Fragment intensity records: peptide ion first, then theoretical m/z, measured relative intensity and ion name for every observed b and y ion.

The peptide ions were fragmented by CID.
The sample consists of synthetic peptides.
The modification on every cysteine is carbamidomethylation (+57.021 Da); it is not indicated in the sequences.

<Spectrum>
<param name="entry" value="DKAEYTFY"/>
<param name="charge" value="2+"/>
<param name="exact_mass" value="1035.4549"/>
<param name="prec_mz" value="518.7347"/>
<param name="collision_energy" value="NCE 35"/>
<mz>855.388 593.261 444.209 182.081 607.272 329.150 430.197 708.320 793.340 428.198 722.303 244.129 315.166 354.664 461.221</mz>
<intensity>999 669 629 410 380 260 260 230 150 80 50 40 20 20 10</intensity>
<ion>"b7" "y4" "b4" "y1" "b5" "y2" "y3" "b6" "y6" "b7^2" "y5" "b2" "b3" "b6^2" "y7^2"</ion>
</Spectrum>

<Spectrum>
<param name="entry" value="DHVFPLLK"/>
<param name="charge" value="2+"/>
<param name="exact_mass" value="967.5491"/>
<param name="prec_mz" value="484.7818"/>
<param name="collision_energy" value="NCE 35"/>
<mz>716.471 253.093 617.402 427.268 352.162 470.334 822.451 235.670 709.367 499.230 147.113 260.197 596.283 355.187 373.281 298.645 358.739</mz>
<intensity>999 899 729 669 529 250 180 130 130 80 60 60 50 20 20 10 10</intensity>
<ion>"y6" "b2" "y5" "y7^2" "b3" "y4" "b7" "y4^2" "b6" "b4" "y1" "y2" "b5" "b6^2" "y3" "b5^2" "y6^2"</ion>
</Spectrum>

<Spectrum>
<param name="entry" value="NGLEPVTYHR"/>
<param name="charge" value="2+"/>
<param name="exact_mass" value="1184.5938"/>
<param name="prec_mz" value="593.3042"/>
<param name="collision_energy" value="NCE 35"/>
<mz>772.410 901.453 285.156 414.198 576.289 386.709 507.772 475.241 536.283 312.178 451.230 675.357 874.430 1011.489 711.367</mz>
<intensity>999 330 260 210 130 50 50 40 40 30 20 20 20 20 10</intensity>
<ion>"y6" "y7" "b3" "b4" "y4" "y6^2" "y8^2" "y3" "y9^2" "y2" "y7^2" "y5" "b8" "b9" "b7"</ion>
</Spectrum>

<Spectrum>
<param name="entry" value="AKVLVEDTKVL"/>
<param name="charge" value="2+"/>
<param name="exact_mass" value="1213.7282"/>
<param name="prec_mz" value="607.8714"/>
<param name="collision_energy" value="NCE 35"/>
<mz>542.324 984.572 492.790 511.360 704.383 755.430 460.313 803.451 1015.603 916.535 575.340 412.292 231.170 299.208 640.403 856.477 200.139 1083.641 572.353 359.265 428.742</mz>
<intensity>999 390 370 260 260 250 220 220 210 180 140 100 70 70 70 70 50 50 40 30 30</intensity>
<ion>"b10^2" "b9" "b9^2" "b5" "y6" "b7" "y4" "y7" "y9" "y8" "y5" "b4" "y2" "b3" "b6" "b8" "b2" "b10" "y10^2" "y3" "b8^2"</ion>
</Spectrum>

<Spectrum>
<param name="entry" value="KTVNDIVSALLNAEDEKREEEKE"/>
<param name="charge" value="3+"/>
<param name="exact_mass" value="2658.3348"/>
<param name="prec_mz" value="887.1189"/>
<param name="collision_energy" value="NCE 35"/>
<mz>1266.127 1215.603 994.992 1051.534 1166.069 1192.601 1109.048 945.458 866.423 753.339 1128.079 538.765 819.384 558.288 809.881 1041.594 1076.522 770.441 928.510 474.243 671.372 857.473 947.479 1063.558 1191.549 901.942 1505.671 596.278 670.383 696.318 1154.678 1268.721 1583.828 660.799 663.283 1320.591 276.155 405.198 521.301 734.904 792.417 999.037 1391.629 329.218 410.196 534.241 577.843 1468.801 1618.755 1712.870 429.240 443.261 920.986 1339.758</mz>
<intensity>999 669 587 474 443 432 237 196 154 134 134 124 103 93 93 93 93 82 82 72 72 72 72 72 72 62 62 51 51 51 51 51 51 41 41 41 31 31 31 31 31 31 31 21 21 21 21 21 21 21 10 10 10 10</intensity>
<ion>"y22^2" "y21^2" "y17^2" "y18^2" "y20^2" "b21^2" "y19^2" "y16^2" "y14^2" "y12^2" "b20^2" "y8^2" "y6" "b5" "y13^2" "b10" "y8" "b7" "b9" "y7^2" "b6" "b8" "y7" "b19^2" "y9" "y15^2" "y12" "y9^2" "b13^2" "y11^2" "b11" "b12" "b15" "y10^2" "y5" "y10" "y2" "y3" "b10^2" "b14^2" "b15^2" "b18^2" "y11" "b3" "y6^2" "y4" "b11^2" "b14" "y13" "b16" "b8^2" "b4" "b17^2" "b13"</ion>
</Spectrum>

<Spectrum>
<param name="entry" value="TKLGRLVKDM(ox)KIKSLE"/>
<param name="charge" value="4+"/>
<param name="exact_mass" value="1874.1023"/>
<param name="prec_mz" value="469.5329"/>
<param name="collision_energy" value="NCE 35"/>
<mz>549.327 432.747 506.319 576.690 511.632 448.806 592.026 589.356 230.150 440.592 148.060 476.271 490.260 509.985 538.996 556.357 717.451 359.229 429.592 554.308</mz>
<intensity>999 410 270 220 90 80 80 40 30 30 20 20 20 20 20 20 20 10 10 10</intensity>
<ion>"y14^3" "y7^2" "b9^2" "b15^3" "y13^3" "b8^2" "y15^3" "y5" "b2" "y11^3" "y1" "y4" "y8^2" "b13^3" "b14^3" "b5" "y6" "y6^2" "b11^3" "y9^2"</ion>
</Spectrum>

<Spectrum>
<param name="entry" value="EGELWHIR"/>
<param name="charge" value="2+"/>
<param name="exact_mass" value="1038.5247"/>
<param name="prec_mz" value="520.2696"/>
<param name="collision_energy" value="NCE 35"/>
<mz>425.262 611.341 288.203 455.748 724.425 362.716 175.119 316.114 752.336 865.420 427.238 615.277 429.198 853.468 187.071</mz>
<intensity>999 869 330 320 300 170 160 140 120 120 110 70 40 30 20</intensity>
<ion>"y3" "y4" "y2" "y7^2" "y5" "y5^2" "y1" "b3" "b6" "b7" "y6^2" "b5" "b4" "y6" "b2"</ion>
</Spectrum>

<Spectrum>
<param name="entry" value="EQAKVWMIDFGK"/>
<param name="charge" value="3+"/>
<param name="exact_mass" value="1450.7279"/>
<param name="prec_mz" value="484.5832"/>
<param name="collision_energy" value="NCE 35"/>
<mz>579.314 466.230 710.354 597.821 355.681 448.720 562.302 290.160 498.255 351.203 551.273 258.108 653.318 229.124 371.698 437.218 661.850 896.433</mz>
<intensity>999 619 599 500 330 300 300 270 250 150 40 30 30 20 20 20 20 20</intensity>
<ion>"y5" "y4" "y6" "y10^2" "y6^2" "y7^2" "y9^2" "y5^2" "y8^2" "y3" "b9^2" "b2" "b11^2" "b4^2" "b6^2" "b7^2" "y11^2" "y7"</ion>
</Spectrum>

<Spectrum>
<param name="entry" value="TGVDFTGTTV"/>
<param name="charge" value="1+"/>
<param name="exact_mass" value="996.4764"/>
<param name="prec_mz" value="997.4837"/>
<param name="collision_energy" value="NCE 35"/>
<mz>880.405 779.357 621.288 478.251 625.319 678.309 520.240 740.346 839.415 373.172</mz>
<intensity>999 734 408 265 224 204 143 102 61 41</intensity>
<ion>"b9" "b8" "b6" "y5" "y6" "b7" "b5" "y7" "y8" "b4"</ion>
</Spectrum>

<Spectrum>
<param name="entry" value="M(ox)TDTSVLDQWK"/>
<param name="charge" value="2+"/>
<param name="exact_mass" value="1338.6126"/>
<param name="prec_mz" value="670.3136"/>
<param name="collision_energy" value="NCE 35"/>
<mz>689.362 576.278 875.462 1091.537 976.510 788.430 461.251 465.165 764.349 1193.514 249.090 333.192 651.265 879.376 1007.435 364.117 552.197 1192.584</mz>
<intensity>999 814 592 555 481 407 259 222 222 222 185 185 185 185 148 111 74 74</intensity>
<ion>"y5" "y4" "y7" "y9" "y8" "y6" "y3" "b4" "b7" "b10" "b2" "y2" "b6" "b8" "b9" "b3" "b5" "y10"</ion>
</Spectrum>